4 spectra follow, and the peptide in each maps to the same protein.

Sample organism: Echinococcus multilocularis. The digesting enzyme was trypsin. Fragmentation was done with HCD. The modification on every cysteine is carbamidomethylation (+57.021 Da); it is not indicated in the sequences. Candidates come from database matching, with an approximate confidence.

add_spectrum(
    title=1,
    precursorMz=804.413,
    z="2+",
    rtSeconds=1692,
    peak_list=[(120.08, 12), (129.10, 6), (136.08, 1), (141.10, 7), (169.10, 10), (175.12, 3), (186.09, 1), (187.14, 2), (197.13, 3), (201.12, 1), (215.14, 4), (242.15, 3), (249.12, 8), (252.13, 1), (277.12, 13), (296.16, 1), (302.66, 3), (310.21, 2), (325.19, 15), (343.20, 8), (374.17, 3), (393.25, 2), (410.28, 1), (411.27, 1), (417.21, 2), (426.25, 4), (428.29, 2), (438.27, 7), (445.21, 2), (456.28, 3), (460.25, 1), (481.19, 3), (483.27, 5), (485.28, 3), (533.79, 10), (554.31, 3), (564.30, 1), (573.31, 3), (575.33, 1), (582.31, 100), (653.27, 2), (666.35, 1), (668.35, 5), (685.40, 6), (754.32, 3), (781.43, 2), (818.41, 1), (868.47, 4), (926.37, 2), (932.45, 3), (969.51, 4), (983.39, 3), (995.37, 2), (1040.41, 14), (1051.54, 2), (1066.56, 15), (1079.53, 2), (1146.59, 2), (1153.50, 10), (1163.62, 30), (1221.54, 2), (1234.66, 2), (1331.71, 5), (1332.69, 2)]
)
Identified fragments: y1 = 175.12, y4 = 426.25, y5 = 483.27, y6 = 554.31, y7 = 668.35, y8 = 781.43, y9 = 868.47, y10 = 969.51, y11 = 1066.56, y11(2+) = 533.79, y12 = 1163.62, y12(2+) = 582.31, y13 = 1234.66, y14 = 1331.71, y14(2+) = 666.35, b2 = 277.12, b3 = 374.17, b4 = 445.21, y12-NH3 = 1146.59, y12-H2O(2+) = 573.31, a2 = 249.12, a4 = 417.21, int. PA-CO = 141.10, int. PA = 169.10, int. SL = 201.12, int. GPP = 252.13, int. PPT = 296.16, immonium F = 120.08
Candidate sequences:
- FEPAPPTSLNAGPPGR (0.99)

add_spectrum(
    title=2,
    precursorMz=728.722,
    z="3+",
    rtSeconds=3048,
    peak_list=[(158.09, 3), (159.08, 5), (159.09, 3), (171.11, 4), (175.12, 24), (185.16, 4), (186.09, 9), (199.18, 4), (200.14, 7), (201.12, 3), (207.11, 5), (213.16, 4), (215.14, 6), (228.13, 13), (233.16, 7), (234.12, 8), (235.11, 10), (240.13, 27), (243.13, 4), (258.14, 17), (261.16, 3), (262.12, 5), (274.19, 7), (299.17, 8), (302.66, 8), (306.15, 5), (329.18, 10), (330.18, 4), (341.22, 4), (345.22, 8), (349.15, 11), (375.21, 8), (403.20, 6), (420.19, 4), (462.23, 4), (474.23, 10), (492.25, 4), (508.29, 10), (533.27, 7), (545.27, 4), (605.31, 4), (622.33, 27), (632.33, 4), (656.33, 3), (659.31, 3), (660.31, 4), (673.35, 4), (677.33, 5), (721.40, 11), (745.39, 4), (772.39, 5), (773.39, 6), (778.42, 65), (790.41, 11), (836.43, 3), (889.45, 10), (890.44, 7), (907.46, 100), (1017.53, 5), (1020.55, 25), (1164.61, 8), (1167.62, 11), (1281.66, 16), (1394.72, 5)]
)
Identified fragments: y1 = 175.12, y2 = 274.19, y3 = 345.22, y4 = 508.29, y5 = 622.33, y6 = 721.40, y7 = 778.42, y8 = 907.46, y9 = 1020.55, y10 = 1167.62, y11 = 1281.66, b2 = 159.08, b3 = 258.14, b4 = 329.18, b5 = 492.25, b7 = 677.33, b8 = 790.41, b10 = 1017.53, b11 = 1164.61, y1-NH3 = 158.09, y5-NH3 = 605.31, y8-H2O = 889.45, y8-NH3 = 890.44, y11-H2O(2+) = 632.33, b3-H2O = 240.13, b5-H2O = 474.23, b6-H2O = 545.27, b7-H2O = 659.31, b8-H2O = 772.39, int. VA = 171.11, int. AN = 186.09, int. NI-CO = 200.14, int. AY-CO = 207.11, int. IE-CO = 215.14, int. NI = 228.13, int. FI-CO = 233.16, int. NF-CO = 234.12, int. AY = 235.11, int. IE = 243.13, int. FI = 261.16, int. NF = 262.12, int. ANI = 299.17, int. AYA = 306.15, int. NII = 341.22, int. YAN = 349.15, int. AYAN = 420.19, int. YANI = 462.23
Candidate sequences:
- ASVAYANIINFIEGVNYAVR (0.99)

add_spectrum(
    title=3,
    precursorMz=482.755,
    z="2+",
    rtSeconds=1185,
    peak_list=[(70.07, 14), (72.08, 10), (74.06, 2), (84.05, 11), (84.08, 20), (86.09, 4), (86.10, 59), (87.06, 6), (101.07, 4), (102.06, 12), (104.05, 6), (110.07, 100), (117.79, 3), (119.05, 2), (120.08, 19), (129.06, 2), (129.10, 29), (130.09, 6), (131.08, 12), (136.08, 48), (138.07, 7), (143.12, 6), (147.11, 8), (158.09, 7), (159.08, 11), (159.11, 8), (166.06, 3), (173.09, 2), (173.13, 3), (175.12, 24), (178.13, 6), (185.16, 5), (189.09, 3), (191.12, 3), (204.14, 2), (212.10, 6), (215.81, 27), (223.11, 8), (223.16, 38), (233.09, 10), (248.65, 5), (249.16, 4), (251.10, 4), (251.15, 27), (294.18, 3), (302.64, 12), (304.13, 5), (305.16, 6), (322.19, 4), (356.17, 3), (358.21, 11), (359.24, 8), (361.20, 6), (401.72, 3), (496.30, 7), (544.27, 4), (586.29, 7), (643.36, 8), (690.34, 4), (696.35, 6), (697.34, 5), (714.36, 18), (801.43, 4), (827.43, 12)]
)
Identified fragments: y1 = 175.12, y2 = 322.19, y4 = 586.29, y5 = 714.36, y6 = 827.43, b2 = 251.15, y1-NH3 = 158.09, y2-NH3 = 305.16, y5-H2O = 696.35, y5-NH3 = 697.34, b3-H2O = 361.20, a2 = 223.16, immonium T = 74.06, immonium Q-NH3 = 84.05, immonium L/I = 86.10, immonium Q = 101.07, immonium H = 110.07, immonium F = 120.08, immonium Y = 136.08
Candidate sequences:
- HLQTYFR (0.99)

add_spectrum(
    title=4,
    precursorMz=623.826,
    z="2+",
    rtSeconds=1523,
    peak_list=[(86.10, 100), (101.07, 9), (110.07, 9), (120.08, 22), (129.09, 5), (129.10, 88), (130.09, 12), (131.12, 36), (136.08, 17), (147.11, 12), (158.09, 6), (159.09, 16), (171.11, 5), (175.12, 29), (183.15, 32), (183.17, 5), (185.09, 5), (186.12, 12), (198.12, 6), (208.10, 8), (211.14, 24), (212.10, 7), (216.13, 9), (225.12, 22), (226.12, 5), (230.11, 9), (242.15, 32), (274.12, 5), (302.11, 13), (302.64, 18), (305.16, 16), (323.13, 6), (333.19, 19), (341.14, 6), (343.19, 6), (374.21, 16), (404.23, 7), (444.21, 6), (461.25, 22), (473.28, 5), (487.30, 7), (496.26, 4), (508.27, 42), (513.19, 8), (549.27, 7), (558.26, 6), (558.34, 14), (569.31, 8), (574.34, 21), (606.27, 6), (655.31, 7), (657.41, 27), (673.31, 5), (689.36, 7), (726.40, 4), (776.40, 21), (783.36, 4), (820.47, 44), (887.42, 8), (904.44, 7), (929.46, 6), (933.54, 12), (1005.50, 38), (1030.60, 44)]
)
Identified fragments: y1 = 147.11, y2 = 333.19, y3 = 404.23, y4 = 461.25, y5 = 574.34, y6 = 689.36, y7 = 776.40, y9 = 1005.50, b2 = 242.15, b3 = 343.19, b6 = 673.31, y1-H2O = 129.10, y1-NH3 = 130.09, y8-NH3 = 887.42, b2-NH3 = 225.12, b6-H2O = 655.31, int. QSDL = 444.21, immonium L/I = 86.10, immonium Q = 101.07, immonium W = 159.09
Candidate sequences:
- IQTQSDLGAWK (0.99)

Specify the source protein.
Serine/threonine-protein phosphatase 2A activator (EmuJ_000242700, A0A087W1U2).

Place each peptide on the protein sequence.
IQTQSDLGAWK (7-17), ASVAYANIINFIEGVNYAVR (18-37), HLQTYFR (188-194), FEPAPPTSLNAGPPGR (311-326).

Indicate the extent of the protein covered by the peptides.
Covered residues: 54/354 (15%).